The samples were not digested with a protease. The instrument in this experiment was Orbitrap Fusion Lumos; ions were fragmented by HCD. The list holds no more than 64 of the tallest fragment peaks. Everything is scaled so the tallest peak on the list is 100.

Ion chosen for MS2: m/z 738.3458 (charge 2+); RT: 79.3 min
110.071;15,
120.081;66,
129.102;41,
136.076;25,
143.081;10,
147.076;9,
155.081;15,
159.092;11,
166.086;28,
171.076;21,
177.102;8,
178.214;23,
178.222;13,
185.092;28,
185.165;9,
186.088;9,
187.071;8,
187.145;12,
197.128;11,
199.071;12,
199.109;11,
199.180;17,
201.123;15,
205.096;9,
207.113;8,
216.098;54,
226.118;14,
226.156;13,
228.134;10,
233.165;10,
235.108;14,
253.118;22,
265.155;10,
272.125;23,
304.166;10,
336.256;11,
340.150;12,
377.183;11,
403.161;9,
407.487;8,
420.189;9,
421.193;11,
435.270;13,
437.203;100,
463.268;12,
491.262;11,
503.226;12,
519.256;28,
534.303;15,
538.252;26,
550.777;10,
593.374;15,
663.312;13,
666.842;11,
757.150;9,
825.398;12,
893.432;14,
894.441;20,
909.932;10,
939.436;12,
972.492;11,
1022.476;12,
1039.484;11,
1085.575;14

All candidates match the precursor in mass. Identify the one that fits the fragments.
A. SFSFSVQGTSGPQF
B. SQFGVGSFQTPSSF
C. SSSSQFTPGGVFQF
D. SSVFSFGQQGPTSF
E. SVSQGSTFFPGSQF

B
b and y ion matches: 2 for A, 10 for B, 1 for C, 2 for D and 1 for E.

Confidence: confident
Ions assigned: F immonium 120.081, y1 166.086, b2-NH3 199.071, b2 216.098, y2-H2O 235.108, y2 253.118, int. PSS 272.125, int. FGV 304.166, y3 340.150, int. FQT 377.183, b4-NH3 403.161, b4 420.189, y4 437.203, a5 491.262, b5 519.256, y5 538.252, b7 663.312, b10 1039.484